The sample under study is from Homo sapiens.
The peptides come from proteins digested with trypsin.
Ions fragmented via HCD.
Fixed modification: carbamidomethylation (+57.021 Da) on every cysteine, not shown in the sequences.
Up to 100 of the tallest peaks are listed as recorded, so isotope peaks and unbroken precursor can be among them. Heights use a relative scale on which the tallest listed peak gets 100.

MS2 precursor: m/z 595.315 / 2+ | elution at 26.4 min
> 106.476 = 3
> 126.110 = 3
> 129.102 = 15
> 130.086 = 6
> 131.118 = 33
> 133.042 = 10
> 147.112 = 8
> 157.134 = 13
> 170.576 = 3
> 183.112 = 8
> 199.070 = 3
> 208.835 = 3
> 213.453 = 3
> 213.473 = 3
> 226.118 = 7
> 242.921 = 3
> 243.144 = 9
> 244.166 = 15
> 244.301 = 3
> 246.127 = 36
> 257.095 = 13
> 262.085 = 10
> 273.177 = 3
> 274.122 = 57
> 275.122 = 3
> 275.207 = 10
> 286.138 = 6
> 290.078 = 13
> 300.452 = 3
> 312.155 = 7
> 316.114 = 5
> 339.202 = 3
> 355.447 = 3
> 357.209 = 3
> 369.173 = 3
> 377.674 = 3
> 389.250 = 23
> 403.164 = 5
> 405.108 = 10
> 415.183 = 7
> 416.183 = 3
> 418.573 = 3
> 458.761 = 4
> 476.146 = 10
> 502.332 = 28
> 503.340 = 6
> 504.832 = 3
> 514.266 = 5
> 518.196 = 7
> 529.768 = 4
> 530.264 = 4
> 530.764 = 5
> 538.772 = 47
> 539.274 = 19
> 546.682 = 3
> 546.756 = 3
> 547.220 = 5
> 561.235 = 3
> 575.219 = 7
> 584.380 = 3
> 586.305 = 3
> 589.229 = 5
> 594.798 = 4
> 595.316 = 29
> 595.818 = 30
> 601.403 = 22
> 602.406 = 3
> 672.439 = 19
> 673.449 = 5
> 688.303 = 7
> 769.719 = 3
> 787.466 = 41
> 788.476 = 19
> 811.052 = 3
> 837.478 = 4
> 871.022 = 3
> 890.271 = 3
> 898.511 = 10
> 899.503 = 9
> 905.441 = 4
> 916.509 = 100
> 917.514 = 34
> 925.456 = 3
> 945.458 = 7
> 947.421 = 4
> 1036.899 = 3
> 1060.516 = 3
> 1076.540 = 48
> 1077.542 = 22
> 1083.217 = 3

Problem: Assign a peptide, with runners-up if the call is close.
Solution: LCEDAVLNKK (firm)

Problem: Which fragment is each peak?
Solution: 129.102 [y1-H2O] | 130.086 [y1-NH3] | 133.042 [imm(C(cam))] | 147.112 [y1] | 243.144 [int(NK)] | 246.127 [a2] | 262.085 [int(CE-CO)] | 274.122 [b2] | 275.122 [b2 isotope] | 275.207 [y2] | 286.138 [int(DAV)] | 290.078 [int(CE)] | 316.114 [int(EDA)] | 389.250 [y3] | 403.164 [b3] | 405.108 [int(CED)] | 415.183 [int(EDAV)] | 416.183 [int(EDAV) isotope] | 458.761 [y8++] | 476.146 [int(CEDA)] | 502.332 [y4] | 503.340 [y4 isotope] | 518.196 [b4] | 529.768 [y9-H2O++] | 538.772 [y9++] | 539.274 [y9++ isotope] | 561.235 [a5] | 584.380 [y5-NH3] | 586.305 [prec-H2O++] | 589.229 [b5] | 595.316 [prec++] | 595.818 [prec++ isotope] | 601.403 [y5] | 602.406 [y5 isotope] | 672.439 [y6] | 688.303 [b6] | 787.466 [y7] | 788.476 [y7 isotope] | 916.509 [y8] | 917.514 [y8 isotope] | 1076.540 [y9] | 1077.542 [y9 isotope]